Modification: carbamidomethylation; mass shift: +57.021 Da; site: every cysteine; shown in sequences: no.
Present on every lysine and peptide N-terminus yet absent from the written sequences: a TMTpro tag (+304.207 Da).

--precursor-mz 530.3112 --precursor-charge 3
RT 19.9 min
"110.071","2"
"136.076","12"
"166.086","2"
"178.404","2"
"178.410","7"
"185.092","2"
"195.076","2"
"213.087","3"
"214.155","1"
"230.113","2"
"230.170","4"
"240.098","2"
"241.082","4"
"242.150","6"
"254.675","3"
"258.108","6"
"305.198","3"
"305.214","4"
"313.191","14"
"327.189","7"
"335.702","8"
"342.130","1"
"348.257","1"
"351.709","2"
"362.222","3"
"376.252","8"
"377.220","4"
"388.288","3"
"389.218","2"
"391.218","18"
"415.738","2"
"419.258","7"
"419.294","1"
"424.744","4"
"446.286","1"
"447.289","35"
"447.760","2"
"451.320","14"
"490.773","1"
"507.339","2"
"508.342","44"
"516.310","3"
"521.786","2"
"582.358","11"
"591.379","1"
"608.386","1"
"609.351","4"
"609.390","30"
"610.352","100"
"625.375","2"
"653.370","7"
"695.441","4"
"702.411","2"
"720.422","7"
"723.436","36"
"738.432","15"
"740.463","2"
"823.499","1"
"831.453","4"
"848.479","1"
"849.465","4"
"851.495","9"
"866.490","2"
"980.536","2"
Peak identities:
451.32  y1
508.34  y2
254.68  y2++
609.39  y3
305.20  y3++
738.43  y4
866.49  y5
376.25  b1
447.29  b2
610.35  b3
723.44  b4
851.50  b5
980.54  b6
591.38  y3-H2O
720.42  y4-H2O
848.48  y5-H2O
849.47  y5-NH3
424.74  y5-H2O++
348.26  a1
419.29  a2
582.36  a3
695.44  a4
823.50  a5
214.16  int(LQ-CO)
230.11  int(QE-CO)
240.10  int(QE-H2O)
242.15  int(LQ)
258.11  int(QE)
136.08  immonium Y
305.21  tag ion
Matches:
1. AAYLQETGK (99%)
Modified residues: only the fixed ones
Chemical formula: C59[13C]14H119N13[15N]4O21
Monoisotopic mass: 1587.9118 Da
Precursor mass error: +0.0 ppm
Share of listed intensity explained: 74%
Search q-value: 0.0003
Taxon: Homo sapiens
Order not fixed by the main ion series: none

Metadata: This sample is of Homo sapiens origin. The sample: strain: HCT116; material: cell lysate; extract: soluble fraction after 48-58 °C heat gradient; multiplexed treatments: water control, O-acetyl-ADP-ribose, ADP-ribose, nicotinamide, NAD, AMP (1 mM each). Enzymatic digestion was performed using trypsin. Fragmentation by HCD; spectra measured on Orbitrap Fusion Lumos.